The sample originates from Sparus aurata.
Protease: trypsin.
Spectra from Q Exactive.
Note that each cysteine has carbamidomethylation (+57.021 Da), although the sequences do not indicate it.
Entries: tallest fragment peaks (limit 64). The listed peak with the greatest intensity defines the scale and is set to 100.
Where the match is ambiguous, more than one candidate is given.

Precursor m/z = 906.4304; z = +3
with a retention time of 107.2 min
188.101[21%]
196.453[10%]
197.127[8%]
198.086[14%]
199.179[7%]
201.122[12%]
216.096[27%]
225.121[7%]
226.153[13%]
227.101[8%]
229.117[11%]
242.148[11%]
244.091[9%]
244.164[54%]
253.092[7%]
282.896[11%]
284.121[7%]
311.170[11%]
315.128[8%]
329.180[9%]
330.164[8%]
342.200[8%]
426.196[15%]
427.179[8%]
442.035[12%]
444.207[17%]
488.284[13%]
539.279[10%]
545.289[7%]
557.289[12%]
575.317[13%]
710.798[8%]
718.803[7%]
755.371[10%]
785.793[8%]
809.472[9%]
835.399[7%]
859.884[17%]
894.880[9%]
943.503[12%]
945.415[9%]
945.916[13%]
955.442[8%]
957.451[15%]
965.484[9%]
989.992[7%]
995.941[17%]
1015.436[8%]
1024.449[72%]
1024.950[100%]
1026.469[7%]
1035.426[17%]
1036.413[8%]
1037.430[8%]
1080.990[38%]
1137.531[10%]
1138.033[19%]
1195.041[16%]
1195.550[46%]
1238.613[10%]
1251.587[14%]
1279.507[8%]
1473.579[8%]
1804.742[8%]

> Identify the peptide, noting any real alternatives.
NTIDLIGTGNPRPSSEDDMESPFPK - 0.99

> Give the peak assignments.
244.164 -> y2; 488.284 -> y4; 575.317 -> y5; 835.399 -> y7; 859.884 -> y15 2+; 945.415 -> y17 2+; 995.941 -> y18 2+; 1024.449 -> y19 2+; 1080.990 -> y20 2+; 1137.531 -> y21 2+; 1195.041 -> y22 2+; 1251.587 -> y23 2+; 216.096 -> b2; 329.180 -> b3; 444.207 -> b4; 557.289 -> b5; 226.153 -> y2-H2O; 1015.436 -> y19-H2O 2+; 198.086 -> b2-H2O; 311.170 -> b3-H2O; 426.196 -> b4-H2O; 427.179 -> b4-NH3; 539.279 -> b5-H2O; 188.101 -> a2; 201.122 -> internal ID-CO; 229.117 -> internal ID; 330.164 -> internal TID; 342.200 -> internal IDL; 945.916 -> y17 2+ isotope; 1024.950 -> y19 2+ isotope; 1138.033 -> y21 2+ isotope

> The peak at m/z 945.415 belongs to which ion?
Ion: y17 2+. m/z: 945.415. Corresponds to the last 17 residues (GNPRPSSEDDMESPFPK), charge 2+.

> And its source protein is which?
Protein phosphatase 6 regulatory subunit 2 (PPP6R2, A0A671VPP3), residues 538 to 562.

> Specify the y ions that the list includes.
y2, y4, y5, y7, y15, y17, y18, y19, y20, y21, y22 and y23.

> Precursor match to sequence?
theoretical_mz=906.4290; error=+1.6 ppm.